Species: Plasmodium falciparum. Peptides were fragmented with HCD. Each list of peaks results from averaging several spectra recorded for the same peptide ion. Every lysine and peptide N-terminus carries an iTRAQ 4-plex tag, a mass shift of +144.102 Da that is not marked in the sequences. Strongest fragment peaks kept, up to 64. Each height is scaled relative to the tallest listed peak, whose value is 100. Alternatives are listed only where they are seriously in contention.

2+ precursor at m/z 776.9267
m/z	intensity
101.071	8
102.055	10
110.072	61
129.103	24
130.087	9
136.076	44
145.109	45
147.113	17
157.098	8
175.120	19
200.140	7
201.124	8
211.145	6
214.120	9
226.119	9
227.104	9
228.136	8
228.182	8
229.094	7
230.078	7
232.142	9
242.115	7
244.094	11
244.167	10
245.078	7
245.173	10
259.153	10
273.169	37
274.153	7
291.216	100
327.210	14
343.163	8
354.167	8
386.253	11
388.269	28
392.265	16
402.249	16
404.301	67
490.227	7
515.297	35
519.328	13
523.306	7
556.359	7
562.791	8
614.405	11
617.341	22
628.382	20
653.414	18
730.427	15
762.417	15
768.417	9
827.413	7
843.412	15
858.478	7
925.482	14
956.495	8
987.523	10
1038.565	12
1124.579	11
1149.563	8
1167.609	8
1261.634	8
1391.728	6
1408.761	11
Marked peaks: [(291.22, "y1+ +K"), (404.30, "y2+ +I"), (519.33, "y3+ +D"), (762.42, "y5+ +NE"), (925.48, "y6+ +Y"), (1038.57, "y7+ +L"), (1167.61, "y8+ +E"), (273.17, "b1+ +Q"), (386.25, "b2+ +I"), (515.30, "b3+ +E"), (628.38, "b4+ +L"), (1149.56, "b8+"), (245.17, "a1+"), (768.42, "p-NH3++"), (101.07, "Q immonium"), (102.06, "E immonium"), (136.08, "Y immonium"), (145.11, "tag ion")]
Peptide call: QIELYNEDIK
How sure: almost certain
Modified residues: only the fixed ones; Chemical formula: C64[13C]6H113N15[15N]2O22; Backbone bonds with an ion: 8 of 9; Order not fixed by the main ion series: N6-E7